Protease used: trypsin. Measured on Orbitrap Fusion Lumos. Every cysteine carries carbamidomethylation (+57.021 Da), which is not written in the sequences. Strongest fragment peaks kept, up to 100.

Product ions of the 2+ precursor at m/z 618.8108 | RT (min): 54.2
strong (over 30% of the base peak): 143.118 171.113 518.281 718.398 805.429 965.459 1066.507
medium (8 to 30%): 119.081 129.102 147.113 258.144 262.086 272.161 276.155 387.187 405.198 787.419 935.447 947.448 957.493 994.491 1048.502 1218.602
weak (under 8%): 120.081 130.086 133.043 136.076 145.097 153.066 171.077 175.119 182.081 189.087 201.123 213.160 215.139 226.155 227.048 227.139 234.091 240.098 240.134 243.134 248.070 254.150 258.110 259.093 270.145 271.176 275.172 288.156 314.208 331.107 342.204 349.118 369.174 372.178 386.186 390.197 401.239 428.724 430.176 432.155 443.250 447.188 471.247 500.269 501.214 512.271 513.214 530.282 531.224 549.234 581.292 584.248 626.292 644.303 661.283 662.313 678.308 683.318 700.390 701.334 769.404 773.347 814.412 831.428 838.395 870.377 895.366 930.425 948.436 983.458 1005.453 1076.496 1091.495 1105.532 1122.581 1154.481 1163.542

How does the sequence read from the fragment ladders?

Charge 2+ and m/z 618.8108 put the neutral mass of the precursor at 1235.607 Da.

Series: y; read from: C-terminus; start: water plus a proton (19.018):
y1 147.113: +128.095 = K
y2 276.155: +129.042 = E
y3 405.198: +129.043 = E
y4 518.281: +113.083 = L/I
y6 718.398: +200.117 = a gap consistent with L/I + S, or T + V
y7 805.429: +87.031 = S
y8 965.459: +160.030 = C(+57.02)
y9 1066.507: +101.048 = T
Gap between the last y ion and the whole peptide (MH+): 170.11 = a gap consistent with A + V, or G + L/I

b ladder from the N-terminus, baseline proton = 1.007:
b2 171.113: +170.106 = a gap consistent with A + V, or G + L/I
b3 272.161: +101.048 = T

Putting the steps together: <gap 170.106>TCS<gap 200.117>LEEK. This is not a full sequence. I and L are not distinguished.

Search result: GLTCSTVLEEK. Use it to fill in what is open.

170.106 = GL (calculated 170.106)
200.117 = TV (calculated 200.116)
Peptide mass: 1235.607 Da (calculated).

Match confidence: 0.99
Labelled peaks:
805.43 y7
965.46 y8
143.12 a2
1066.51 y9
518.28 y4
718.40 y6
171.11 b2
387.19 y3-H2O
276.16 y2
258.14 y2-H2O
405.20 y3
262.09 int TC
129.10 y1-H2O
787.42 y7-H2O
1048.50 y9-H2O
147.11 y1
272.16 b3
947.45 y8-H2O
243.13 int LE
331.11 int TCS-H2O
254.15 b3-H2O
270.15 int STV-H2O
234.09 int TC-CO
133.04 imm C(cam)
349.12 int TCS
372.18 int LEE
701.33 b7-H2O
288.16 int STV
130.09 y1-NH3
948.44 y8-NH3
401.24 int STVL
215.14 int LT
814.41 b8-H2O
581.29 y10-H2O^2+
171.08 int ST-H2O
248.07 int CS
201.12 int TV
700.39 y6-H2O
213.16 int VL
443.25 int TVLE
471.25 int VLEE
500.27 y4-H2O
501.21 b5-H2O
342.20 int VLE
189.09 int ST
314.21 int TVL
259.09 int EE